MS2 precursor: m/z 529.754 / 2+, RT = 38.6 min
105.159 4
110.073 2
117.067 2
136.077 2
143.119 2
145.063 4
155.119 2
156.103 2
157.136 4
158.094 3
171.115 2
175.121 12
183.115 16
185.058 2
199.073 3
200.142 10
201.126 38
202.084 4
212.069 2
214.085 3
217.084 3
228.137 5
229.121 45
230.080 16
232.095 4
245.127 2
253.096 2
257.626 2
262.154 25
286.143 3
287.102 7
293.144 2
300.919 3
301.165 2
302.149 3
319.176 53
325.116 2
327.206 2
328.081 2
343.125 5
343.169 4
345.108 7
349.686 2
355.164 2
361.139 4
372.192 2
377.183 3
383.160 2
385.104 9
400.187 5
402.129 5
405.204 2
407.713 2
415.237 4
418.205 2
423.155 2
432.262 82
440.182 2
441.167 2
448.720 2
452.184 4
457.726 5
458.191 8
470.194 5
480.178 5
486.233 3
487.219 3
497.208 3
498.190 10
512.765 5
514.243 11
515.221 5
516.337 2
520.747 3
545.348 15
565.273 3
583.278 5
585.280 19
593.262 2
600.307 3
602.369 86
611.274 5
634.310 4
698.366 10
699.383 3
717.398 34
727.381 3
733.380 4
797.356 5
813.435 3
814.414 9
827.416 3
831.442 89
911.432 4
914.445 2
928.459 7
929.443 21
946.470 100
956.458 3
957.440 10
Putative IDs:
  SGSELAHDSR (0.90)
Cleavages seen: 9 of 9; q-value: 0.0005; Measured neutral mass: 1057.493 Da; Stretches of unproven order: none
Peak labels: [(262.154, "y2"), (585.280, "y5"), (175.121, "y1"), (514.243, "y4"), (698.366, "y6"), (797.356, "b8"), (343.125, "b4-H2O"), (457.726, "y8²⁺"), (145.063, "b2"), (361.139, "b4"), (232.095, "b3"), (377.183, "y3"), (486.233, "y9²⁺"), (214.085, "b3-H2O"), (520.747, "precursor-H2O²⁺"), (158.094, "y1-NH3"), (827.416, "y7"), (349.686, "y6²⁺"), (117.067, "a2"), (293.144, "y5²⁺"), (245.127, "y2-NH3"), (405.204, "y7-H2O²⁺"), (914.445, "y8"), (448.720, "y8-H2O²⁺"), (110.073, "Imm-H")]

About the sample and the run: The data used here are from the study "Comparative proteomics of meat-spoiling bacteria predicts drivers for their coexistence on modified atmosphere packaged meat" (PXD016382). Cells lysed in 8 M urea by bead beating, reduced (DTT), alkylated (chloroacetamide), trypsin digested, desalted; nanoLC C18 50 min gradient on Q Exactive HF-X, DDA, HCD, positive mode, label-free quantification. The peptides come from proteins digested with trypsin. Acquired on Q Exactive HF-X with HCD.